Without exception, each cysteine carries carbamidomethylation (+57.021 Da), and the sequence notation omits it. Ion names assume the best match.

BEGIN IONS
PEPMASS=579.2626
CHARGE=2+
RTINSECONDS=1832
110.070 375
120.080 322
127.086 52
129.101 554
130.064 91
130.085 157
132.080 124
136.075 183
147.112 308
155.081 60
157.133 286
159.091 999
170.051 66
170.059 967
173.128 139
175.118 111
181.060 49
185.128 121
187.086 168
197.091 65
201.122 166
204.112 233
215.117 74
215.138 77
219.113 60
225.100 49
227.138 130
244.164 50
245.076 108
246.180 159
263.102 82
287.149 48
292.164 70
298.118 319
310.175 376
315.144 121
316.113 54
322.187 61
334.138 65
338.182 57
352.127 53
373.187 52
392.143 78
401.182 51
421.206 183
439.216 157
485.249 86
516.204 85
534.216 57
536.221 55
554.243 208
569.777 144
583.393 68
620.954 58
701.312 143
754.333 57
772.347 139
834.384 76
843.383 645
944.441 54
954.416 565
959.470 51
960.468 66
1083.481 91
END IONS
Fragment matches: y1 (147.112), y2 (310.175), y3 (439.216), y4 (554.243), y5 (701.312), y6 (772.347), y7 (843.383), b2 (315.144), y1-H2O (129.101), y1-NH3 (130.085), y2-H2O (292.164), y3-H2O (421.206), y6-H2O (754.333), y8-NH3 (954.416), b2-NH3 (298.118), a2 (287.149), int AF (219.113), int DE (245.076), int FD (263.102), int AFD (334.138), int FDE (392.143), immonium F (120.080), immonium Y (136.075), immonium W (159.091)
Leading candidate: WQAAFDEYK
Estimated confidence: confident, 99%
PTMs: none
Calculated monoisotopic mass: 1156.5189 Da
Intensity explained: 55%
Cleavages seen: 7 of 8
Protein match: Heme A synthase (ctaA, A5FA69)
Taxon: Flavobacterium johnsoniae

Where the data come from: The material is from Flavobacterium johnsoniae UW101. Conditions of this sample: strain: UW101; material: soluble fraction; extract: SDS-PAGE gel bands, trypsin digest. The protein sample was treated with trypsin for digestion. These spectra were measured on Orbitrap Fusion Lumos.